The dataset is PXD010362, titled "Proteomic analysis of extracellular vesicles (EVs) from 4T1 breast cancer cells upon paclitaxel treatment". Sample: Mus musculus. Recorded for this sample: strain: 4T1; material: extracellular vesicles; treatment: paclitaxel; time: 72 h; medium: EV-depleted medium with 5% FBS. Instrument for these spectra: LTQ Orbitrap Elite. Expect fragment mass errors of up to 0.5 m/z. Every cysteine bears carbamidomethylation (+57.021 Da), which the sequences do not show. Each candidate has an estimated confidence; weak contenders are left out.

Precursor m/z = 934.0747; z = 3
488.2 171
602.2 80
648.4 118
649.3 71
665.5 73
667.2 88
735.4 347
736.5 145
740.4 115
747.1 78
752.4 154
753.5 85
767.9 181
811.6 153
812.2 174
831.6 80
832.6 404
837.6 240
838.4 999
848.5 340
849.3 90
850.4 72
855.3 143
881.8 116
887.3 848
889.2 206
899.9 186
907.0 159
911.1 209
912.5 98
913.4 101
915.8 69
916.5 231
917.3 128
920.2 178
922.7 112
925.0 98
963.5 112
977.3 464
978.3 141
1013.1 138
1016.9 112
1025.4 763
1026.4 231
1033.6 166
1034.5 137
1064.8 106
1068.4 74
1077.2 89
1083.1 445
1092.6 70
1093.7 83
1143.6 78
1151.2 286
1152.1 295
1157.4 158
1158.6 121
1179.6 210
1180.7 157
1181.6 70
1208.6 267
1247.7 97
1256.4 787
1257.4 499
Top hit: AAFPLHDCRFNYESEDISCPSER
Est. probability: 0.99
Mods: only the fixed ones | Theoretical neutral mass: 2799.2017 Da | Mass error: +0.2 ppm | Share of listed intensity explained: 40% | Source protein: Anoctamin-6 (Ano6, Q6P9J9) | Position in protein: 244-266
Interpreted peaks: 1256.4 [y(20)++], 1025.4 [y(16)++], 977.3 [b(16)++], 735.4 [y(6)], 848.5 [y(7)], 1151.2 [y(18)++], 1179.6 [y(10)], 767.9 [y(18)+++], 488.2 [y(4)], 1033.6 [b(17)++], 1157.4 [b(19)++], 1180.7 [y(10) isotope], 752.4 [b(7)], 811.6 [b(13)++], 855.3 [b(14)++], 648.4 [y(5)], 963.5 [y(8)], 912.5 [b(8)], 849.3 [y(7) isotope], 1077.2 [b(18)++], 753.5 [b(7) isotope], 747.1 [b(12)++], 665.5 [b(11)++], 1092.6 [y(9)]